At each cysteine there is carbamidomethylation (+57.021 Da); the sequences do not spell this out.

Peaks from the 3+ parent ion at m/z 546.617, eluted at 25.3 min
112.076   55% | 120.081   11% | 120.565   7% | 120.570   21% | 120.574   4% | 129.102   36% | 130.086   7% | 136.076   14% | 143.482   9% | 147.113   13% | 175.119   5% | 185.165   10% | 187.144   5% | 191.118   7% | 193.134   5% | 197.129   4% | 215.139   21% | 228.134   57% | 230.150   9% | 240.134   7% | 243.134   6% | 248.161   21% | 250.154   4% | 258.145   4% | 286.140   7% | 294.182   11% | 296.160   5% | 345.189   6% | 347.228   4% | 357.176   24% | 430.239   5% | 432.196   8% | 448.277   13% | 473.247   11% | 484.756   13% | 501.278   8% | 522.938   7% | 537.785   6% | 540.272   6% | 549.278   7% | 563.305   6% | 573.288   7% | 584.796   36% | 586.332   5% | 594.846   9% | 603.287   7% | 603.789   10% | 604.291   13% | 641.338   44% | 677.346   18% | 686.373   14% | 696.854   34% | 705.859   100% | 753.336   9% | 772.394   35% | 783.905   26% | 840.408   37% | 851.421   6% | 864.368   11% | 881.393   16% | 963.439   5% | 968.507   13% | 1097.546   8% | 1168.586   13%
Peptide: AK(fo)EIAEKYNDTVTK - probable
Molecular formula: C71H116N18O26
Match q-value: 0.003
Observed mass: 1636.829 Da
What each peak is: 147.113: y1, 248.161: y2, 347.228: y3, 448.277: y4, 563.305: y5, 677.346: y6, 840.408: y7, 968.507: y8, 484.756: y8++, 1097.546: y9, 549.278: y9++, 1168.586: y10, 584.796: y10++, 641.338: y11++, 705.859: y12++, 783.905: y13++, 522.938: y13+++, 228.134: b2, 357.176: b3, 129.102: y1-H2O, 130.086: y1-NH3, 230.150: y2-H2O, 540.272: y9-H2O++, 696.854: y12-H2O++, 215.139: int(EI-CO), 240.134: int(EK-H2O), 243.134: int(EI), 258.145: int(EK), 286.140: int(K(fo)E), 136.076: Imm-Y

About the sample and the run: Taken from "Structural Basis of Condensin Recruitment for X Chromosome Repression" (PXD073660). Organism: Caenorhabditis elegans. Conditions of this sample: treatment: BS3 cross-linking; dose: 0.5 mM BS3; extract: in-gel trypsin digest of cross-linked bands. The protein sample was treated with trypsin for digestion. The mass spectrometer used for acquisition was Orbitrap Ascend.